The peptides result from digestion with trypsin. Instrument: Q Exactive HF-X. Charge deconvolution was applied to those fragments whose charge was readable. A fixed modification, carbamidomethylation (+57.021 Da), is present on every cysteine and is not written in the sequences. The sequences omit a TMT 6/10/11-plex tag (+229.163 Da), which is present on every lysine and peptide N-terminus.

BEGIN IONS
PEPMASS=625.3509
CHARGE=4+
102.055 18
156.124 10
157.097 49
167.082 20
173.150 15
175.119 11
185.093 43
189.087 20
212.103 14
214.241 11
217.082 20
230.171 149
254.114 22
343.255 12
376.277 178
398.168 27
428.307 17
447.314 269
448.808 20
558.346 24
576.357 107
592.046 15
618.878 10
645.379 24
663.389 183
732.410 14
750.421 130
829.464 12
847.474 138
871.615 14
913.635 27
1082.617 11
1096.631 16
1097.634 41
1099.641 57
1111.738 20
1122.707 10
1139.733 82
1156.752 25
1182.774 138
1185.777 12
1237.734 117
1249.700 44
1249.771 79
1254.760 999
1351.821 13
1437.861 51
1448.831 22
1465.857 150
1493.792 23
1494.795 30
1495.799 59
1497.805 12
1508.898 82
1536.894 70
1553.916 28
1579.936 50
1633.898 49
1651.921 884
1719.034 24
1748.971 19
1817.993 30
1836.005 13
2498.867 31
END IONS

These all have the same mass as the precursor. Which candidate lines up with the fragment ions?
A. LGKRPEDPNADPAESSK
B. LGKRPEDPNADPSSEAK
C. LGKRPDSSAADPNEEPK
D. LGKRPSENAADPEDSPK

Candidate B. Matches among the b and y ions: 12 for A, 16 for B, 3 for C and 3 for D.

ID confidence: firm
Ions assigned:
  376.277 y1
  447.314 y2
  576.357 y3
  663.389 y4
  750.421 y5
  847.474 y6
  343.255 b1
  913.635 b4
  1139.733 b6
  1254.760 b7
  1351.821 b8
  1465.857 b9
  1536.894 b10
  1651.921 b11
  1748.971 b12
  1836.005 b13
  558.346 y3-18
  645.379 y4-18
  732.410 y5-18
  829.464 y6-18
  448.808 b4-17(2+)
  1122.707 b6-17
  1237.734 b7-17
  618.878 b7-18(2+)
  1448.831 b9-17
  1633.898 b11-18
  1817.993 b13-18
  1111.738 a6
  1437.861 a9
  1508.898 a10
  1249.700 p(2+)
  157.097 int. PS-28
  167.082 int. PS-18
  185.093 int. PS
  189.087 int. SE-28
  212.103 int. PN
  217.082 int. SE
  398.168 int. DPNA
  102.055 E immonium
  230.171 tag ion